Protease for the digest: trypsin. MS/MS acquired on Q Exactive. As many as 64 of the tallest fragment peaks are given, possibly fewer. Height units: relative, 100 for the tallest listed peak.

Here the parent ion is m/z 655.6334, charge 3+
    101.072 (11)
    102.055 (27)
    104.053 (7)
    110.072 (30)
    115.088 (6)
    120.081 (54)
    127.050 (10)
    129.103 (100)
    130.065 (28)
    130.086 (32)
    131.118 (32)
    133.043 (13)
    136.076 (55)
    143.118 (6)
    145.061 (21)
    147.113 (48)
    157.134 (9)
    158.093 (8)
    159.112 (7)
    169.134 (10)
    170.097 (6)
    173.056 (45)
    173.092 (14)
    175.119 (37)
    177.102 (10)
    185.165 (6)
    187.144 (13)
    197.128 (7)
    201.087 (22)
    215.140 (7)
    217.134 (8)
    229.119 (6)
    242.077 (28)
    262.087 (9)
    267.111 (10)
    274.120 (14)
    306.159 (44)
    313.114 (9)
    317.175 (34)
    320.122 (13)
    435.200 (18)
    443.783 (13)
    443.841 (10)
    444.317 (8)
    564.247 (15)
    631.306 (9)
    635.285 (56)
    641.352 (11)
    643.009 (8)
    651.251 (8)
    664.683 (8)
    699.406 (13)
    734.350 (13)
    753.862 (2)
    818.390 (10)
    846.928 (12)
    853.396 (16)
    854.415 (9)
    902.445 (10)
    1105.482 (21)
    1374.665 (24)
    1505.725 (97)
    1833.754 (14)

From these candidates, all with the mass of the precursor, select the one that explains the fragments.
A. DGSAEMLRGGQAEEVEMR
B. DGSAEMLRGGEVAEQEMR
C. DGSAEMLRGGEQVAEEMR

Option: C; peptide: DGSAEMLRGGEQVAEEMR.

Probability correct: 0.99
Peak labels: 101.072 is Imm-Q | 102.055 is Imm-E | 104.053 is Imm-M | 145.061 is a2 | 158.093 is y1-NH3 | 173.056 is b2 | 175.119 is y1 | 242.077 is b3-H2O | 306.159 is y2 | 313.114 is b4-H2O | 435.200 is y3 | 564.247 is y4 | 631.306 is y11 2+ | 635.285 is y5 | 734.350 is y6 | 853.396 is y15 2+ | 1105.482 is y10 | 1374.665 is y12 | 1505.725 is y13